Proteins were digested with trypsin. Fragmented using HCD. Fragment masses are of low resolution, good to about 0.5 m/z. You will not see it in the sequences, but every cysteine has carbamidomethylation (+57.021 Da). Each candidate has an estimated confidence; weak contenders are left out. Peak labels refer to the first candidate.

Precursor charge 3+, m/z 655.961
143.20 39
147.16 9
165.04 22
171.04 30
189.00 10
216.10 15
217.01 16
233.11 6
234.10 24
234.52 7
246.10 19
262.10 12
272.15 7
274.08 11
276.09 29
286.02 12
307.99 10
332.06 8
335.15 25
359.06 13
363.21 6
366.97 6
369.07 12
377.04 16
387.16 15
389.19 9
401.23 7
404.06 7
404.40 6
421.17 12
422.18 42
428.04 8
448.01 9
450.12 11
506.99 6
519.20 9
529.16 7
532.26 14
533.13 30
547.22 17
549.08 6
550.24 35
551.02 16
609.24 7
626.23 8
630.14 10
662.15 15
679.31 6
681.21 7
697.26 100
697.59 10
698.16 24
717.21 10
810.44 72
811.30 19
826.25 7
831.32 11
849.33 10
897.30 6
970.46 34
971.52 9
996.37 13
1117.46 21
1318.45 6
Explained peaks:
147.16,y1
234.10,y2
335.15,y3
422.18,y4
550.24,y5
697.26,y6
810.44,y7
970.46,y8
1117.46,y9
1318.45,y11
171.04,b2
272.15,b3
387.16,b4
547.22,b5
274.08,b5^2+
849.33,b8
996.37,b9
216.10,y2-H2O
532.26,y5-H2O
679.31,y6-H2O
369.07,b4-H2O
529.16,b5-H2O
630.14,b6-H2O
717.21,b7-H2O
831.32,b8-H2O
626.23,b11-H2O^2+
143.20,a2
519.20,a5
811.30,y7 isotope
971.52,y8 isotope
Peptide matches:
#1 AVTDCTSNFCLFQSTSK (confidence 99%)
Formula: C82H128N22O30S2; Bonds covered: 14 of 16; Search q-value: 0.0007